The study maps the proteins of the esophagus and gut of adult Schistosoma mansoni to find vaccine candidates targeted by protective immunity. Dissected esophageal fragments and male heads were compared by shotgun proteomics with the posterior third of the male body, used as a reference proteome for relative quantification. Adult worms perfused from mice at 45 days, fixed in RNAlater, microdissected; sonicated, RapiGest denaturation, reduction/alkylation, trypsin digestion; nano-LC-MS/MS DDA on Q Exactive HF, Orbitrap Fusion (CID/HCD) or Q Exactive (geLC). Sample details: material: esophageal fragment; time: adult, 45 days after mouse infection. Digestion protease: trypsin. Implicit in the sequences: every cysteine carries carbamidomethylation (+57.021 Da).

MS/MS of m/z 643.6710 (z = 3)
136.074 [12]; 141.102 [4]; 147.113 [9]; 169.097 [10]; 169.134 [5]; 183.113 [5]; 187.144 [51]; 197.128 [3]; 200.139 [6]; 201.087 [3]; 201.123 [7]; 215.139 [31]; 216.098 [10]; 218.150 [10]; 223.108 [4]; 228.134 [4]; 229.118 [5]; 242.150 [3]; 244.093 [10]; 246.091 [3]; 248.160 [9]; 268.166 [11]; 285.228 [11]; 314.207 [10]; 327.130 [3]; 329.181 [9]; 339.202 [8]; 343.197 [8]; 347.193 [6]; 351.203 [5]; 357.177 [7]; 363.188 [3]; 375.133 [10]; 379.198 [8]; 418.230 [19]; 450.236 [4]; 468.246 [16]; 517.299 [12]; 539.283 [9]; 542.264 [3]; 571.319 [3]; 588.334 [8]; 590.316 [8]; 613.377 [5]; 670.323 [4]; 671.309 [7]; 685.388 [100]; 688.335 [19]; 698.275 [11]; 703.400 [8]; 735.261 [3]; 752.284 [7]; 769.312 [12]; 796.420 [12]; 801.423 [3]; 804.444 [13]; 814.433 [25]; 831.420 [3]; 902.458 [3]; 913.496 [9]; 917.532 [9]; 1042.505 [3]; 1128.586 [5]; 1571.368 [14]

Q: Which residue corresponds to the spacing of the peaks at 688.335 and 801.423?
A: The separation is 113.088, consistent with leucine or isoleucine (L/I) at residue mass 113.084.

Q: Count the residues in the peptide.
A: Residue count: 18.

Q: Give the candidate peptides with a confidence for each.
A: TLVMNELSQVEPAVAEAK
Match confidence: secure, 99%

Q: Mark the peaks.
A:
141.102: int(PA-CO)
147.113: y_1
169.097: int(PA)
187.144: a_2
197.128: b_2-H2O
200.139: y_2-H2O
201.087: int(AE)
201.123: y_2-NH3
215.139: b_2
216.098: int(SQ)
218.150: y_2
228.134: int(QV)
229.118: int(VE)
242.150: int(AVA)
244.093: int(NE)
246.091: int(MN)
268.166: int(PAV)
314.207: b_3
329.181: y_3-H2O
339.202: int(PAVA)
343.197: y_7++
347.193: y_3
357.177: int(NEL)
375.133: int(MNE)
418.230: y_4
468.246: int(PAVAE)
517.299: y_5
539.283: int(PAVAEA)
542.264: b_5-NH3
588.334: y_6
670.323: b_6-H2O
671.309: b_6-NH3
685.388: y_7
688.335: b_6
796.420: y_8-H2O
801.423: b_7
814.433: y_8
913.496: y_9
1128.586: y_11

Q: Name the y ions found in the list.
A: y1, y2, y3, y4, y5, y6, y7, y8, y9 and y11.

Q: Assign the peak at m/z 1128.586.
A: The ion y_11 accounts for m/z 1128.586: the last 11 residues (SQVEPAVAEAK), charge 1+.